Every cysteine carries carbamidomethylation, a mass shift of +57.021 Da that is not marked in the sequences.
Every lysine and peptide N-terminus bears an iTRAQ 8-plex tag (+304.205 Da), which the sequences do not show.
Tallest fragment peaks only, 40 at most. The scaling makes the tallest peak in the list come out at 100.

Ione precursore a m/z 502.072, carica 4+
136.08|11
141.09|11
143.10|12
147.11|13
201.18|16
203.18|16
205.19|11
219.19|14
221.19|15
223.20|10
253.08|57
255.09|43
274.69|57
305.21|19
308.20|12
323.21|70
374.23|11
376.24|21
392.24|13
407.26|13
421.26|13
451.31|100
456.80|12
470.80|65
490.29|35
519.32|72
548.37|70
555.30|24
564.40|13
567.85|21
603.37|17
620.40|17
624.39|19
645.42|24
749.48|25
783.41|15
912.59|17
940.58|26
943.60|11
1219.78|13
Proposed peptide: PSRPVVPPLIPPK
Reliability: 0.99
Formula: C81[13C]14H161N23[15N]2O21
Calculated monoisotopic mass: 2004.2709 Da
Explained intensity: 55%
Bond coverage: 8 of 12
Source protein: Troponin T, slow skeletal muscle (TNNT1, Q75ZZ6)
Location: 42-54
Protein's organism: Sus scrofa
Measured neutral mass: 2004.259 Da
Order not fixed by the main ion series: P1-V5
Peak assignments: 451.31 y1+, 548.37 y2+, 274.69 y2++, 645.42 y3+, 323.21 y3++, 421.26 b5++, 940.58 b6+, 470.80 b6++, 519.32 b7++, 567.85 b8++, 624.39 b9++, 912.59 a6+, 308.20 internal PPL, 407.26 internal VPPL

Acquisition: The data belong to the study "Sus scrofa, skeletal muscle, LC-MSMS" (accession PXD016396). Species: Sus scrofa domesticus. Conditions of this sample: run type: fraction series; strain: Duroc x Landrace x Large White crossbred; material: longissimus dorsi skeletal muscle; multiplexed diets: control (1.31% lysine), lysine deficiency (0.83% lysine), lysine rescue, pooled reference; fraction: 14. Digestion enzyme: trypsin. Measured on Orbitrap Fusion (HCD).